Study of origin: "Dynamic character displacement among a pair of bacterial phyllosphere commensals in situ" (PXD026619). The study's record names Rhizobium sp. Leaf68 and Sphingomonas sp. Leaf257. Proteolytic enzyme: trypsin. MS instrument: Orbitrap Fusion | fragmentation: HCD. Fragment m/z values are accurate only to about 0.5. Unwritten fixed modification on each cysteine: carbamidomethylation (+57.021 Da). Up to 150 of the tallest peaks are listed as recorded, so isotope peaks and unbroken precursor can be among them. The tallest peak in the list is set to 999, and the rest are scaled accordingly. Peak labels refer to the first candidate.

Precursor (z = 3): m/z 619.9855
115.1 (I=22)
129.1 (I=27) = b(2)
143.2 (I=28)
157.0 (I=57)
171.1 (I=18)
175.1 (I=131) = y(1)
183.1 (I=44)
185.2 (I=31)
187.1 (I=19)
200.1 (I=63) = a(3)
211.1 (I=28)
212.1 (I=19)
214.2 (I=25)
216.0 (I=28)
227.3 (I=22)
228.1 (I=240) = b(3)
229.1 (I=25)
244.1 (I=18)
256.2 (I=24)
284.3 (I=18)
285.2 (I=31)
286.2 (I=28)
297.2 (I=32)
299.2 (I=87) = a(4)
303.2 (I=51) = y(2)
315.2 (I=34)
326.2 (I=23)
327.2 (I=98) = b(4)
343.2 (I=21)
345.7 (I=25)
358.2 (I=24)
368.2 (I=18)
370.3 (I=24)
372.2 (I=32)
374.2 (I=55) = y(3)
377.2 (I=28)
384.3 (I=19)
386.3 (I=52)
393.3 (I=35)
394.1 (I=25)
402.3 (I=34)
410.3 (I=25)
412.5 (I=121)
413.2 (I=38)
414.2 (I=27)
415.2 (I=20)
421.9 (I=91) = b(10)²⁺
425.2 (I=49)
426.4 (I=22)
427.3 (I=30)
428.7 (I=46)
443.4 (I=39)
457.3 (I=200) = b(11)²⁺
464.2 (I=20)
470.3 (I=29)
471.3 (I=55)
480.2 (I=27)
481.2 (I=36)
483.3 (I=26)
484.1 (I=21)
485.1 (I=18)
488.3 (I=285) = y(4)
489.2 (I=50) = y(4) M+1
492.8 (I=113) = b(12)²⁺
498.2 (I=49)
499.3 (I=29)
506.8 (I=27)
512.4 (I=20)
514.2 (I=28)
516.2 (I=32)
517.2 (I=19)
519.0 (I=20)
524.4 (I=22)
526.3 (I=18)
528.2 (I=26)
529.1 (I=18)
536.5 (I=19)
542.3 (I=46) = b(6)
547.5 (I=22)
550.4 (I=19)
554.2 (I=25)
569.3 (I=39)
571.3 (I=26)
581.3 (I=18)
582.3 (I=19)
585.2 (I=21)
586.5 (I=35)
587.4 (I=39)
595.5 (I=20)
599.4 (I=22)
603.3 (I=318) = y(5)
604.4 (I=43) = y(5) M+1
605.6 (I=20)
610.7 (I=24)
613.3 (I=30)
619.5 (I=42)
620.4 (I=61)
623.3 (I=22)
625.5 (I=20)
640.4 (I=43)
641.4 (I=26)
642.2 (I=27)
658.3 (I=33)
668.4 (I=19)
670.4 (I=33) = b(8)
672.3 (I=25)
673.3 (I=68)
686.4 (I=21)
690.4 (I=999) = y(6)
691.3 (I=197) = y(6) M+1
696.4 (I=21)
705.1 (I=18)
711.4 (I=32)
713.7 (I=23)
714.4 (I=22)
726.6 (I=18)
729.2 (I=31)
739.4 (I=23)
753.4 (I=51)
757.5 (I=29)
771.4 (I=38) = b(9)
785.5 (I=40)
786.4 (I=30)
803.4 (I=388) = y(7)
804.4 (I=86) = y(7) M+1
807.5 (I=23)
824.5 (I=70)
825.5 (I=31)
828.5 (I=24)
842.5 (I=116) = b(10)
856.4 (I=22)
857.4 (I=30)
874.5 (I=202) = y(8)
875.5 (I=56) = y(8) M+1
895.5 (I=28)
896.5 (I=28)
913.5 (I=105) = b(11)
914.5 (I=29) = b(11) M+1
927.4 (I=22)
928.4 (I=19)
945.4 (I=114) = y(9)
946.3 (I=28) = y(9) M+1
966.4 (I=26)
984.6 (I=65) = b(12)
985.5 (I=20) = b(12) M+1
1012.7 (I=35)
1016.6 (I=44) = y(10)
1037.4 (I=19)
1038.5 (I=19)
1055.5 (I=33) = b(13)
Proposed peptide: AGVVSQGATAAAALSDNAQR (99%)
Modified residues: none; Molecular formula: C75H128N26O29; Monoisotopic mass: 1856.9341 Da; Bonds covered: 16 of 19; Neutral mass: 1856.935 Da; Residues whose order the peaks leave open: A1-G2, S5-Q6, G7-A8